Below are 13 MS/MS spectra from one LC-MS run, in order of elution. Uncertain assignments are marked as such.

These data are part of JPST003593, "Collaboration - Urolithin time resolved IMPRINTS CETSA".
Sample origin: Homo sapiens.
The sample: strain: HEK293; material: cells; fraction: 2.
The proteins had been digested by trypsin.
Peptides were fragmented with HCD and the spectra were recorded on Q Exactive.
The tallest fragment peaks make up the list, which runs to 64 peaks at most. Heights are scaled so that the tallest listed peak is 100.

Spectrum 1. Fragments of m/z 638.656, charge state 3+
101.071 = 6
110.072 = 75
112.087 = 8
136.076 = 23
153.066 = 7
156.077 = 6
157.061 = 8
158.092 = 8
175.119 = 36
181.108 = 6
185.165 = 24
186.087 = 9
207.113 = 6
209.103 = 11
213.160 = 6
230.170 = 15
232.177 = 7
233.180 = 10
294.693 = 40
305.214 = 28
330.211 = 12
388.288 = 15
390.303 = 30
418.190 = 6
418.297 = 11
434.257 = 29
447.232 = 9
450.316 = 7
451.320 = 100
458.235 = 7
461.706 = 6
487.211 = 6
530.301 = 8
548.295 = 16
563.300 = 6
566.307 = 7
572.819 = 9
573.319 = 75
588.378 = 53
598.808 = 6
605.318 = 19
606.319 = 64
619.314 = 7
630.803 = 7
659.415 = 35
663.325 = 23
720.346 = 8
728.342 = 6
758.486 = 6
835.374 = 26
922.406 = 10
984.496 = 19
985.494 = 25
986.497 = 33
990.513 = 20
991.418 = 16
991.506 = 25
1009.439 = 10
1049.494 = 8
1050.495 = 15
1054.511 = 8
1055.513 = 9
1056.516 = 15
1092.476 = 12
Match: [+304.2071]-ENN[+0.9840]GDSSM[+15.9949]VAHK[+304.2071], 98%
PTMs: a TMTpro tag on the N-terminus, deamidation on N3, oxidation on M8 and a TMTpro tag on K12; Chemical formula: C66[13C]14H130N18[15N]4O29S
Peak identities: 110.072: Imm-H; 294.693: y2^2; 305.214: tag ion; 330.211: y3^2; 434.257: b1; 451.320: y1; 548.295: b2; 588.378: y2; 659.415: y3; 663.325: b3; 720.346: b4; 758.486: y4; 835.374: b5; 922.406: b6; 1009.439: b7; 1092.476: b8-64

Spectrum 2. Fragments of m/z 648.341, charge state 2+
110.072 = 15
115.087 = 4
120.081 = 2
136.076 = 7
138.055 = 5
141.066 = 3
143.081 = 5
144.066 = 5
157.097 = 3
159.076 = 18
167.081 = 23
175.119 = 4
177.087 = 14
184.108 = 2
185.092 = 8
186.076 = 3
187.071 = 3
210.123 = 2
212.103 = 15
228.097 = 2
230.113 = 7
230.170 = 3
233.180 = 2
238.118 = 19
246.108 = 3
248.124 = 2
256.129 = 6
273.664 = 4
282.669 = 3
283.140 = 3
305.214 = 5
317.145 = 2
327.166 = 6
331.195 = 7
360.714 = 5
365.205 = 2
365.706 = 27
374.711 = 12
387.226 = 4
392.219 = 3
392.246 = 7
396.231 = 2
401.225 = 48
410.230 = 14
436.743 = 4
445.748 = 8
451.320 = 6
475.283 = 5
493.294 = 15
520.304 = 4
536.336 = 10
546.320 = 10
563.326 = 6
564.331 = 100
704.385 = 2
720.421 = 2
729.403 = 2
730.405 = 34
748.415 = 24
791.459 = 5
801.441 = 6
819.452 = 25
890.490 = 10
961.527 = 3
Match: [+304.2071]-STAPSAAASASA, 99%
PTMs: a TMTpro tag on the N-terminus; Chemical formula: C47[13C]7H91N13[15N]2O21
Peak identities: 115.087: internal AA-28; 143.081: internal AA; 157.097: internal PS-28; 159.076: y2-18; 167.081: internal PS-18; 177.087: y2; 185.092: internal PS; 228.097: internal SAS-18; 230.113: y3-18; 238.118: internal APS-18; 246.108: internal SAS; 248.124: y3; 256.129: internal APS; 305.214: tag ion; 317.145: y4-18; 327.166: internal APSA; 392.246: b1; 475.283: b2-18; 493.294: b2; 536.336: a3; 546.320: b3-18; 564.331: b3; 720.421: a5; 730.405: b5-18; 748.415: b5; 791.459: a6; 801.441: b6-18; 819.452: b6; 890.490: b7; 961.527: b8

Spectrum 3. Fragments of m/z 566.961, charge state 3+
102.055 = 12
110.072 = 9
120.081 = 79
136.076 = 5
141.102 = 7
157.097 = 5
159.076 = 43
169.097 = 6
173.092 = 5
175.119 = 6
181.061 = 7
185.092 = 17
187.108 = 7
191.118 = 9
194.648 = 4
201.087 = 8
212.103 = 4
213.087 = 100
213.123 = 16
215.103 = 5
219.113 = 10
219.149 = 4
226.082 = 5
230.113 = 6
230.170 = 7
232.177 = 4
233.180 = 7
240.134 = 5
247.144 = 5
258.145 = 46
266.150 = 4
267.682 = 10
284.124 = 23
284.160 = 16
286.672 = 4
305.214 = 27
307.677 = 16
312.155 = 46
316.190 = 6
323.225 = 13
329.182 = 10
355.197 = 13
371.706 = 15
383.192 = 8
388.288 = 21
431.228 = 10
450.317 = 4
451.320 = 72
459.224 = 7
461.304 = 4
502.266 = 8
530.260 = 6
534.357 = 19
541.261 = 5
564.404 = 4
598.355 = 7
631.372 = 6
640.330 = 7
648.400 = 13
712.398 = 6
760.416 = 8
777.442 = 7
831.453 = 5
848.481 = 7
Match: TGVAPDVFAENM[+15.9949]K[+304.2071], 99%
PTMs: oxidation on M12 and a TMTpro tag on K13; Chemical formula: C68[13C]7H120N16[15N]2O24S
Peak identities: 102.055: Imm-E; 120.081: Imm-F; 159.076: b2; 240.134: b3-18; 258.145: b3; 284.124: internal APD; 305.214: tag ion; 312.155: internal PDV; 329.182: b4; 383.192: internal VAPD; 451.320: y1; 459.224: internal PDVF; 530.260: internal PDVFA; 534.357: y2-64; 541.261: b6; 598.355: y2; 640.330: b7; 648.400: y3-64; 712.398: y3; 777.442: y4-64; 848.481: y5-64

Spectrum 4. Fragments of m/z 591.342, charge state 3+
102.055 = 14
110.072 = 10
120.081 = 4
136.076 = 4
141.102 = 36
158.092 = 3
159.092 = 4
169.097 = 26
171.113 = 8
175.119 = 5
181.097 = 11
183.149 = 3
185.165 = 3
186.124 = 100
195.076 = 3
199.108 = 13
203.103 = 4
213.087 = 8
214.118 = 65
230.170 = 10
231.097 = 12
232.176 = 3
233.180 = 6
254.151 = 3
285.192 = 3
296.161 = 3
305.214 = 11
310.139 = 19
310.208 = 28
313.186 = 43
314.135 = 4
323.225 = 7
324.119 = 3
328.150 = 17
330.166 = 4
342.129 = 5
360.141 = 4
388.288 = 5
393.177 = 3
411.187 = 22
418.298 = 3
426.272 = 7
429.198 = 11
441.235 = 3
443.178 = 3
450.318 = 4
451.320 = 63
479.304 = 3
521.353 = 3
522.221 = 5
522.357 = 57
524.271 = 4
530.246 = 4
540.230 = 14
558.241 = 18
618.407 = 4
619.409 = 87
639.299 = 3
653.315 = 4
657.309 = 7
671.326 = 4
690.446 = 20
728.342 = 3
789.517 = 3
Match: NVVLPTETEVAPAK[+304.2071], 99%
PTMs: a TMTpro tag on K14; Chemical formula: C73[13C]7H135N17[15N]2O25
Peak identities: 102.055: Imm-E; 141.102: internal AP-28; 169.097: internal AP; 171.113: internal VA; 181.097: internal PT-18; 186.124: a2; 199.108: internal PT; 203.103: internal TE-28; 213.087: internal TE-18; 214.118: b2; 231.097: internal TE; 285.192: a3; 296.161: b3-17; 305.214: tag ion; 310.139: internal PTE-18; 310.208: y3^2; 313.186: b3; 328.150: internal PTE; 330.166: internal TEV; 342.129: internal ETE-18; 360.141: internal ETE; 426.272: b4; 429.198: internal PTET; 441.235: internal LPTE; 451.320: y1; 522.357: y2; 558.241: internal PTETE; 619.409: y3; 657.309: internal PTETEV; 690.446: y4; 789.517: y5

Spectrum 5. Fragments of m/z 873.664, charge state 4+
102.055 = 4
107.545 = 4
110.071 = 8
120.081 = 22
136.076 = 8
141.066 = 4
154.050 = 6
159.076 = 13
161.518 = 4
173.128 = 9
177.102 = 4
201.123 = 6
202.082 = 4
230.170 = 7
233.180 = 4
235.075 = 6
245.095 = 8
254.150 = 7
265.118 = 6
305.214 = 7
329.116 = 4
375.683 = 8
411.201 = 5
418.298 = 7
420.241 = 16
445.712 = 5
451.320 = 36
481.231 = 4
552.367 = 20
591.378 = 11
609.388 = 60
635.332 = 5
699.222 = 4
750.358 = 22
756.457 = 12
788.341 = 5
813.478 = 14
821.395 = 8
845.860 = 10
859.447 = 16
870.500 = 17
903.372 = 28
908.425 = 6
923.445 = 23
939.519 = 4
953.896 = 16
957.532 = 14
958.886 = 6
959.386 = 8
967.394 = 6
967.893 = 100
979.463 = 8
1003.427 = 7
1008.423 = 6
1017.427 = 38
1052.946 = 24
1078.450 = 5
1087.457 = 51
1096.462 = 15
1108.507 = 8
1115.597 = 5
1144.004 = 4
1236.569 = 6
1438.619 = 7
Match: [+304.2071]-DSQDASAEQSDHDDEVASLASASGGFGTK[+304.2071] with an M+1 precursor, 99%
PTMs: a TMTpro tag on the N-terminus and a TMTpro tag on K29; Chemical formula: C131[13C]14H226N36[15N]4O59
Peak identities: 102.055: Imm-E; 110.071: Imm-H; 120.081: Imm-F; 141.066: internal AS-18; 159.076: internal AS; 173.128: internal SL-28; 201.123: internal SL; 202.082: internal SGG; 305.214: tag ion; 420.241: b1; 451.320: y1; 552.367: y2; 591.378: y3-18; 609.388: y3; 635.332: b3; 750.358: b4; 756.457: y4; 788.341: b12^2; 813.478: y5; 821.395: b5; 845.860: b13^2; 870.500: y6; 903.372: b14^2; 908.425: b6; 939.519: y7-18; 957.532: y7; 958.886: b15-18^2; 959.386: b15-17^2; 967.893: b15^2; 979.463: b7; 1008.423: b16-18^2; 1017.427: b16^2; 1052.946: b17^2; 1087.457: b18-18^2; 1096.462: b18^2; 1108.507: b8; 1115.597: y9; 1144.004: b19-18^2; 1236.569: b9; 1438.619: b11

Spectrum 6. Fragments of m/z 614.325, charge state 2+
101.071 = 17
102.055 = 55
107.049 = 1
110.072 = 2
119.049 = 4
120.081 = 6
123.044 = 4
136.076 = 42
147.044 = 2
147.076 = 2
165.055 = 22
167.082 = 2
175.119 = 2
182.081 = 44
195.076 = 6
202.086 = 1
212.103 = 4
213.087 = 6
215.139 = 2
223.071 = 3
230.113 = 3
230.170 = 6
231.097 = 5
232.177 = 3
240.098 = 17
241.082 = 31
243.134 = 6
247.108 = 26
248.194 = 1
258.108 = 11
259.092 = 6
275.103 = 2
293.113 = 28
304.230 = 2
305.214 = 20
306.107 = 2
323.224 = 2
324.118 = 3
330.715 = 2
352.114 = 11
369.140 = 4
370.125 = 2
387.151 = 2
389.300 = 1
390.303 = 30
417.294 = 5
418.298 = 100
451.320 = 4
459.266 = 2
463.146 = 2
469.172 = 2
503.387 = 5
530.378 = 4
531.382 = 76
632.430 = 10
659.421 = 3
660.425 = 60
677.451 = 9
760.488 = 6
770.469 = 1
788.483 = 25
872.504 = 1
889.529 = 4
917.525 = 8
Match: [+304.2071]-ILEQEEY, 70% or [+304.2071]-LIEQEEY, 30%
Peak identities (top candidate): 101.071: Imm-Q; 102.055: Imm-E; 136.076: Imm-Y; 182.081: y1; 215.139: internal LE-28; 230.113: internal EQ-28; 231.097: internal EE-28; 240.098: internal EQ-18; 241.082: internal EE-18; 243.134: internal LE; 258.108: internal EQ; 259.092: internal EE; 293.113: y2-18; 305.214: tag ion; 369.140: internal EQE-18; 387.151: internal EQE; 390.303: a1; 418.298: b1; 503.387: a2; 531.382: b2; 632.430: a3; 660.425: b3; 760.488: a4; 770.469: b4-18; 788.483: b4; 889.529: a5; 917.525: b5

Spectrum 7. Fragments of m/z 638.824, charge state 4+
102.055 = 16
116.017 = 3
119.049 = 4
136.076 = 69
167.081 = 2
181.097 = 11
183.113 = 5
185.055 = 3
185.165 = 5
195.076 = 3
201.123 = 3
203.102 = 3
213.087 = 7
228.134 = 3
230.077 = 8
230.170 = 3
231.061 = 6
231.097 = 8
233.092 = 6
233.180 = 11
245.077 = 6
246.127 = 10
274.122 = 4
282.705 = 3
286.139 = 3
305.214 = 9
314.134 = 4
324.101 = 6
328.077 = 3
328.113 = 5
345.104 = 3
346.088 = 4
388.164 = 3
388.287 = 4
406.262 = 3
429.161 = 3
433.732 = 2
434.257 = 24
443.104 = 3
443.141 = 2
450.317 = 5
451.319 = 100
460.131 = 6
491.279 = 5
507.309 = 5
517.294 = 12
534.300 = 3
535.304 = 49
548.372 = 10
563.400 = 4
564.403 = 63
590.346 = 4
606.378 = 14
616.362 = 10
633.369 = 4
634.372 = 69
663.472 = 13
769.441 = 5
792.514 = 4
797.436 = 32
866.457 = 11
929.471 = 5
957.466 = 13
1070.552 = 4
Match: [+304.2071]-ETVYC[+57.0215]LNDDDETEVLK[+304.2071] with an M+1 precursor, 99%
PTMs: a TMTpro tag on the N-terminus, carbamidomethylation on C5 and a TMTpro tag on K16; Chemical formula: C97[13C]14H177N21[15N]4O40S
Peak identities: 102.055: Imm-E; 136.076: Imm-Y; 183.113: internal TV-18; 201.123: internal TV; 203.102: internal ET-28; 213.087: internal ET-18; 228.134: internal LN; 230.077: internal ND; 231.061: internal DD; 231.097: internal ET; 245.077: internal DE; 246.127: internal C[+57.0215]L-28; 274.122: internal C[+57.0215]L; 282.705: y2^2; 305.214: tag ion; 324.101: internal YC[+57.0215]; 345.104: internal NDD; 346.088: internal DDD; 388.164: internal C[+57.0215]LN; 406.262: a1; 434.257: b1; 451.319: y1; 460.131: internal NDDD; 507.309: a2; 517.294: b2-18; 535.304: b2; 564.403: y2; 606.378: a3; 616.362: b3-18; 634.372: b3; 663.472: y3; 769.441: a4; 792.514: y4; 797.436: b4; 929.471: a5; 957.466: b5; 1070.552: b6

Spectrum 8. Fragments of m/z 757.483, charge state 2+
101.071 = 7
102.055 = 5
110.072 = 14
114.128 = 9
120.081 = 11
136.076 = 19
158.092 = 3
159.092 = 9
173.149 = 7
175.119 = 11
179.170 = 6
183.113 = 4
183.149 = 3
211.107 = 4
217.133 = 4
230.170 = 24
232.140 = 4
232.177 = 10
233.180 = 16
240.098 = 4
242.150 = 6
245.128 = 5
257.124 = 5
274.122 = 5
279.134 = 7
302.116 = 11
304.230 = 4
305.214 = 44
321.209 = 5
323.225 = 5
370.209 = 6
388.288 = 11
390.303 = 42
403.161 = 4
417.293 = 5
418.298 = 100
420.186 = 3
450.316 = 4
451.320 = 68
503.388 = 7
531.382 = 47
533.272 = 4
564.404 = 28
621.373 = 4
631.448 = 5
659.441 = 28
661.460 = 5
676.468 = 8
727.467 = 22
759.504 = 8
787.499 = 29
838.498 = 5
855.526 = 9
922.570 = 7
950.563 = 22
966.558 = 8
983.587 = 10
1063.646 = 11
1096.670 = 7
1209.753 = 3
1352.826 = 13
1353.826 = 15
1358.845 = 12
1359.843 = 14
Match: [+304.2071]-LIQQYLK[+304.2071], 99%
PTMs: a TMTpro tag on the N-terminus and a TMTpro tag on K7; Chemical formula: C59[13C]14H122N12[15N]4O17
Peak identities: 101.071: Imm-Q; 136.076: Imm-Y; 242.150: internal IQ; 257.124: internal QQ; 305.214: tag ion; 370.209: internal IQQ; 390.303: a1; 418.298: b1; 420.186: internal QQY; 451.320: y1; 503.388: a2; 531.382: b2; 533.272: internal IQQY; 564.404: y2; 631.448: a3; 659.441: b3; 727.467: y3; 759.504: a4; 787.499: b4; 838.498: y4-17; 855.526: y4; 922.570: a5; 950.563: b5; 966.558: y5-17; 983.587: y5; 1063.646: b6; 1096.670: y6

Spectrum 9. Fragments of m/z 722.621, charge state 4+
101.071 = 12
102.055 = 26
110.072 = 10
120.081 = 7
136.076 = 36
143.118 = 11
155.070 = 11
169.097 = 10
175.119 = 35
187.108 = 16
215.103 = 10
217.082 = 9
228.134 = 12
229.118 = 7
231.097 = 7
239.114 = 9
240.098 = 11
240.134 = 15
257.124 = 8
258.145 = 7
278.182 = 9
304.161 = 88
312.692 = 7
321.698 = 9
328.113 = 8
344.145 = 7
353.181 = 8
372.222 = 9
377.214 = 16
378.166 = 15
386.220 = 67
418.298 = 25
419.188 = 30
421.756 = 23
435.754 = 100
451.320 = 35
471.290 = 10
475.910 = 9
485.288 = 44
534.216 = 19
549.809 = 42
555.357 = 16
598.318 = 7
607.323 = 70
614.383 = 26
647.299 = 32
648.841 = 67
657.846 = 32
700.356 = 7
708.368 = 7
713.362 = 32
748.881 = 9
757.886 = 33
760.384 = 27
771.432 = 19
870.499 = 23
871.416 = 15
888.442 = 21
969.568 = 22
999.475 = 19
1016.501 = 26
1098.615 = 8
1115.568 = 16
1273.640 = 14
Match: [+304.2071]-IHSEVVEDTEAVSAVQQLLDDER with an M+1 precursor, 99%
PTMs: a TMTpro tag on the N-terminus; Chemical formula: C116[13C]7H201N31[15N]2O46
Peak identities: 101.071: Imm-Q; 102.055: Imm-E; 110.072: Imm-H; 169.097: internal VS-18; 175.119: y1; 187.108: internal VS; 217.082: internal SE; 228.134: internal VQ; 229.118: internal EV; 231.097: internal TE; 240.134: internal AVS-18; 257.124: internal QQ; 258.145: internal AVS; 278.182: b2^2; 304.161: y2; 312.692: b3-18^2; 321.698: b3^2; 344.145: internal VED; 377.214: b4-18^2; 386.220: b4^2; 418.298: b1; 419.188: y3; 435.754: b5^2; 485.288: b6^2; 534.216: y4; 549.809: b7^2; 555.357: b2; 598.318: b8-18^2; 607.323: b8^2; 647.299: y5; 648.841: b9-18^2; 657.846: b9^2; 713.362: b10-18^2; 748.881: b11-18^2; 757.886: b11^2; 760.384: y6; 771.432: b4; 870.499: b5; 871.416: y7-17; 888.442: y7; 969.568: b6; 999.475: y8-17; 1016.501: y8; 1098.615: b7; 1115.568: y9; 1273.640: y11

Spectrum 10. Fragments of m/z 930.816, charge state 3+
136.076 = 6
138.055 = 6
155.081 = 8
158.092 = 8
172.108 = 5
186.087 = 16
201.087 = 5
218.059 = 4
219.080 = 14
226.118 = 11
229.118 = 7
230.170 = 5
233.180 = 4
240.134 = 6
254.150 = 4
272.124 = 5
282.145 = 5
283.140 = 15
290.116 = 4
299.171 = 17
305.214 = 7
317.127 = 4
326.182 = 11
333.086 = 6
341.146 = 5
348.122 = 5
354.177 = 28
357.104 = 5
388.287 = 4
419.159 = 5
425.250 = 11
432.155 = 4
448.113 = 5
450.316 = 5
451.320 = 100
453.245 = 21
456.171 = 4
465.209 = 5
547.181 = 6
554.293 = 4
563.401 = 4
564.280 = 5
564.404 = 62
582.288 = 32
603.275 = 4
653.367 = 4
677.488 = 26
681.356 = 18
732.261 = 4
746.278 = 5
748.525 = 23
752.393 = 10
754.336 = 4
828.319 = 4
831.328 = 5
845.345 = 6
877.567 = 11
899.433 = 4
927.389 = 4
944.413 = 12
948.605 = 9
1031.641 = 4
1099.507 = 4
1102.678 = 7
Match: NAIDDGC[+57.0215]VVPGAGAVEVAM[+15.9949]AEALIK[+304.2071], 90%
PTMs: carbamidomethylation on C7, oxidation on M19 and a TMTpro tag on K25; Chemical formula: C113[13C]7H201N29[15N]2O40S2
Peak identities: 155.081: internal PG; 158.092: a2; 186.087: b2; 201.087: internal AE; 218.059: internal GC[+57.0215]; 219.080: internal AM[+15.9949]; 226.118: internal PGA; 229.118: internal ID; 254.150: internal VPG; 272.124: internal AEA; 282.145: b3-17; 283.140: internal PGAG; 290.116: internal AM[+15.9949]A; 299.171: b3; 305.214: tag ion; 317.127: internal GC[+57.0215]V; 333.086: internal DGC[+57.0215]; 348.122: internal M[+15.9949]AE; 354.177: internal PGAGA; 419.159: internal AM[+15.9949]AE; 432.155: internal DGC[+57.0215]V; 448.113: internal DDGC[+57.0215]; 451.320: y1; 453.245: internal PGAGAV; 564.404: y2; 677.488: y3; 746.278: b7; 748.525: y4; 828.319: b8-17; 845.345: b8; 877.567: y5; 927.389: b9-17; 944.413: b9; 948.605: y6; 1031.641: y7-64; 1102.678: y8-64

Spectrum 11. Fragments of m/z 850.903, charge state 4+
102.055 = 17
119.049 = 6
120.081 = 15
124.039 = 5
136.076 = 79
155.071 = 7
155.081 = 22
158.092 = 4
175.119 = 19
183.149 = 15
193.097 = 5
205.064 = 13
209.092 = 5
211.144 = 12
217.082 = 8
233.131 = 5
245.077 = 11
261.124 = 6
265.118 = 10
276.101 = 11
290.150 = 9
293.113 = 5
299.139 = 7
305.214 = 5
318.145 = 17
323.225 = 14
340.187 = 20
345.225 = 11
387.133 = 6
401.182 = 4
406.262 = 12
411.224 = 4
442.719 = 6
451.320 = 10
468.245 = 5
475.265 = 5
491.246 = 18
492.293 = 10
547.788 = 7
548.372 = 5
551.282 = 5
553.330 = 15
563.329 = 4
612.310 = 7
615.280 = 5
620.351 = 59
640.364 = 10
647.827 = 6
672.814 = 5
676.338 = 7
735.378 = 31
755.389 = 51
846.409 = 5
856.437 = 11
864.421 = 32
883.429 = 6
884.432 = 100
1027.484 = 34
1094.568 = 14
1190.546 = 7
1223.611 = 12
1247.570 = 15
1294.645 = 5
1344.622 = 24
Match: [+304.2071]-TFSDEPLEAGM[+15.9949]IVTDEPGYYEDGAFGIR with an M+1 precursor, 99%
PTMs: a TMTpro tag on the N-terminus and oxidation on M11; Chemical formula: C145[13C]7H224N32[15N]2O52S
Peak identities: 102.055: Imm-E; 120.081: Imm-F; 136.076: Imm-Y; 155.081: internal PG; 158.092: y1-17; 175.119: y1; 183.149: internal PL-28; 205.064: internal GM[+15.9949]; 211.144: internal PL; 217.082: internal TD; 233.131: internal M[+15.9949]I-28; 245.077: internal DE; 261.124: internal M[+15.9949]I; 265.118: internal YE-28; 276.101: internal AGM[+15.9949]; 293.113: internal YE; 305.214: tag ion; 318.145: internal PGY; 340.187: internal EPL; 345.225: y3; 406.262: b1; 411.224: internal PLEA; 468.245: internal PLEAG; 475.265: y4-17; 492.293: y4; 553.330: b2; 563.329: y5; 615.280: y11-18^2; 620.351: y6; 640.364: b3; 672.814: y12^2; 735.378: y7; 755.389: b4; 856.437: a5; 864.421: y8; 884.432: b5; 1027.484: y9; 1094.568: b7; 1190.546: y10; 1223.611: b8; 1247.570: y11; 1294.645: b9; 1344.622: y12

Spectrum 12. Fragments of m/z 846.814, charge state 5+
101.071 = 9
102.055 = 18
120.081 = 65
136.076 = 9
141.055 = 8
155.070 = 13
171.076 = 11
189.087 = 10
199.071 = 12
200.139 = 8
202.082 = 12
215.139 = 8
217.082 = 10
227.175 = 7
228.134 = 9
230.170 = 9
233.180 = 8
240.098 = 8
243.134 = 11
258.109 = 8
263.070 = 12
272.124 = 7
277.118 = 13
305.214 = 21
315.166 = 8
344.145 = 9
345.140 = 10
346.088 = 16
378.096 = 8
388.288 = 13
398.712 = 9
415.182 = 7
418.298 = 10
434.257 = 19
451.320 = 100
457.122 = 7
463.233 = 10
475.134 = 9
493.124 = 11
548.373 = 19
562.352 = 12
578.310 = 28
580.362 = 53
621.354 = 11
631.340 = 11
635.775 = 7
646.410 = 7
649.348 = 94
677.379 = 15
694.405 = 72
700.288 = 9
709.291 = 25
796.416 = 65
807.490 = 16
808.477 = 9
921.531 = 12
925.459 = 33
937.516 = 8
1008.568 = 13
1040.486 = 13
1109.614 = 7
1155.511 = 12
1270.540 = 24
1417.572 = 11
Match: [+304.2071]-EGSAFEDDDM[+15.9949]LVSTTTSNLLLESEQSTSNLNEK[+304.2071] with an M+1 precursor, 95%
PTMs: a TMTpro tag on the N-terminus, oxidation on M10 and a TMTpro tag on K33; Chemical formula: C164[13C]14H288N40[15N]4O71S
Peak identities: 101.071: Imm-Q; 102.055: Imm-E; 120.081: Imm-F; 171.076: internal ST-18; 189.087: internal ST; 199.071: internal ES-18; 200.139: internal NL-28; 202.082: internal SN; 215.139: internal LE-28; 217.082: internal ES; 227.175: internal LL; 228.134: internal NL; 240.098: internal EQ-18; 243.134: internal LE; 258.109: internal EQ; 263.070: internal DM[+15.9949]; 277.118: internal FE; 305.214: tag ion; 315.166: internal SNL; 345.140: internal SEQ; 346.088: internal DDD; 378.096: internal DDM[+15.9949]; 434.257: b1; 451.320: y1; 475.134: internal EDDD; 493.124: internal DDDM[+15.9949]; 562.352: y2-18; 578.310: b3; 580.362: y2; 621.354: a4; 631.340: b4-18; 649.348: b4; 677.379: y3-17; 694.405: y3; 796.416: b5; 807.490: y4; 921.531: y5; 925.459: b6; 1008.568: y6; 1040.486: b7; 1109.614: y7; 1155.511: b8; 1270.540: b9; 1417.572: b10

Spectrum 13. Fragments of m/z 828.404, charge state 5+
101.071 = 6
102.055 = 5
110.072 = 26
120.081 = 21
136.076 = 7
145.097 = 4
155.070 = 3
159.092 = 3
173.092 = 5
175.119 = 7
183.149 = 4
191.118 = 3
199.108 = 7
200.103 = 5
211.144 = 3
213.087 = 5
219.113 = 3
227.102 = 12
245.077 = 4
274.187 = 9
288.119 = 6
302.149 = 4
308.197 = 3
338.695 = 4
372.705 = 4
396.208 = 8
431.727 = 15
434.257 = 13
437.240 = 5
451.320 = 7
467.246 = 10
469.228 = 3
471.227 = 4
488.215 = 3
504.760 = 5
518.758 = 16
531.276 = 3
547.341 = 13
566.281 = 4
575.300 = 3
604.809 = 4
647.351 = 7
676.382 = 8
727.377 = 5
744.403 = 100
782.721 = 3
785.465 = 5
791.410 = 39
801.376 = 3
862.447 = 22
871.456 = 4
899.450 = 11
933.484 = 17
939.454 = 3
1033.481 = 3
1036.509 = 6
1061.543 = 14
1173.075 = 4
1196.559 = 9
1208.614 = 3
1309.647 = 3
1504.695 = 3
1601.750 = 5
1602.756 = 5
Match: [+304.2071]-EIEDAAQFATADPEPPLEELGYHIYSSDPPFEVR with an M+1 precursor, 90%
PTMs: a TMTpro tag on the N-terminus; Chemical formula: C181[13C]7H275N41[15N]2O62
Peak identities: 101.071: Imm-Q; 102.055: Imm-E; 110.072: Imm-H; 120.081: Imm-F; 136.076: Imm-Y; 145.097: internal AT-28; 173.092: internal AT; 175.119: y1; 183.149: internal PL-28; 191.118: internal FA-28; 199.108: internal PE-28; 200.103: internal AQ; 211.144: internal PL; 213.087: internal DP; 219.113: internal FA; 227.102: internal PE; 245.077: internal ED; 274.187: y2; 288.119: internal TAD; 308.197: internal PPL; 372.705: y6^2; 434.257: b1; 437.240: internal EPPL; 469.228: internal PLEE; 471.227: internal PPFE; 547.341: b2; 566.281: internal PPLEE; 647.351: y5; 676.382: b3; 727.377: y6-17; 744.403: y6; 791.410: b4; 862.447: b5; 933.484: b6; 1061.543: b7; 1173.075: y20^2; 1196.559: y10; 1208.614: b8; 1309.647: y11; 1602.756: y28^2